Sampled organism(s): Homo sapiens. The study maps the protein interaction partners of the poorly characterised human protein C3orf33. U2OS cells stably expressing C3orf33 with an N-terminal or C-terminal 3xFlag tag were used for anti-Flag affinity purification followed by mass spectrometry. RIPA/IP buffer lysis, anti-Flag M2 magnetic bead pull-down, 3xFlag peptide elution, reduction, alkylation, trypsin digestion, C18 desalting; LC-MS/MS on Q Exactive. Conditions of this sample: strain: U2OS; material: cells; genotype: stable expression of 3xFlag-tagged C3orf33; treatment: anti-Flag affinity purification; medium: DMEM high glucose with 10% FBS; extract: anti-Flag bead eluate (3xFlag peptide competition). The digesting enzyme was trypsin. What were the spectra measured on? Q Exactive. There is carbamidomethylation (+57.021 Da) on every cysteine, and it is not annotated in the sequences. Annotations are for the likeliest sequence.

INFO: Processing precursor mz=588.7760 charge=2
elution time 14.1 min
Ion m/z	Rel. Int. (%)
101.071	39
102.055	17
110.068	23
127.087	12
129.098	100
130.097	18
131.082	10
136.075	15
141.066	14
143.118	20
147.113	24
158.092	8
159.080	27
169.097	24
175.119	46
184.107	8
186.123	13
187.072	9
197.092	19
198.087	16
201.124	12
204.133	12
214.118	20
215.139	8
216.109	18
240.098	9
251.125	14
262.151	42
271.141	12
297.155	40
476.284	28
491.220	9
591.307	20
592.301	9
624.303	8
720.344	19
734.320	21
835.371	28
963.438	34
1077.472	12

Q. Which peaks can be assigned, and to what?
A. 175.119 [y1 +R], 262.151 [y2 +S], 476.284 [y4 +TI], 591.307 [y5 +D], 720.344 [y6 +E], 835.371 [y7 +D], 963.438 [y9 +GA], 1077.472 [y10 +N], 214.118 [b2 +VN], 271.141 [b3 +G], 158.092 [y1-NH3], 197.092 [b2-NH3], 186.123 [a2], 102.055 [imm E]

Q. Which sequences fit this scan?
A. VNGADEDTISR
Assignment confidence: confident

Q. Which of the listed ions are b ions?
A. b2 and b3.

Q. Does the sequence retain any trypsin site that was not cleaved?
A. Zero missed sites.